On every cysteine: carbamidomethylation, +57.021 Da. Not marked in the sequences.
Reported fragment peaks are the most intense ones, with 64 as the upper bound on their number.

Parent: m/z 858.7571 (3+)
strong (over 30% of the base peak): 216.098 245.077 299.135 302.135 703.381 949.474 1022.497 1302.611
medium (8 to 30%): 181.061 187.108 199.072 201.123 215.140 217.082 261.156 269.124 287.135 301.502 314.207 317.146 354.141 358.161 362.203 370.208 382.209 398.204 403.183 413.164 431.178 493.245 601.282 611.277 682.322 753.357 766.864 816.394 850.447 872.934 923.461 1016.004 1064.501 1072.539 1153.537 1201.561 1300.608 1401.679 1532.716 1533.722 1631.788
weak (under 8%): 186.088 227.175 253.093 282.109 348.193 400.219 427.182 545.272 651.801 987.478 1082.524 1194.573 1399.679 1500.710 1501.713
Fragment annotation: 949.474 y9, 245.077 internal DE, 1302.611 y12, 302.135 b3, 187.108 b2, 1064.501 y10, 431.178 b4, 1016.004 y19(2+), 1201.561 y11, 1401.679 y13, 358.161 internal DEL, 1533.722 y14 13C, 1532.716 y14, 923.461 y17(2+), 753.357 y7, 1631.788 y15, 201.123 internal VT, 816.394 y15(2+), 766.864 y14(2+), 217.082 internal DE-CO, 413.164 b4-H2O, 682.322 y6, 601.282 b6, 611.277 y5, 354.141 internal THD, 287.135 internal GQT, 403.183 a4, 872.934 y16(2+), 215.140 internal TI, 314.207 internal TIV, 1072.539 y20(2+), 269.124 internal GQT-H2O, 1194.573 y22(2+), 186.088 internal GQ, 651.801 y12(2+), 253.093 internal HD, 987.478 y18(2+), 400.219 internal LGQT
Proposed sequence: SVDELGQTIVMVTHDPVAASYADR
Estimated confidence: near certain, 99%
Calculated monoisotopic mass: 2573.2432 Da
Error: +2.4 ppm
Matched intensity: 59%
Backbone bonds with an ion: 17 of 23
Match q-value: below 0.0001
Protein match: ABC transporter ATP-binding protein (OGH68_14380, A0ABY6I6B7)
Position in protein: 204-227
Organism: Streptomyces peucetius
Stretches of unproven order: S1-V2, P16-V17, S20-R24

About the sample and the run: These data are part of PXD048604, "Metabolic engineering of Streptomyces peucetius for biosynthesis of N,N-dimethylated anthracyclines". The analysed material came from Streptomyces peucetius subsp. caesius. The proteins underwent trypsin digestion. Run on Q Exactive HF, fragmented with HCD.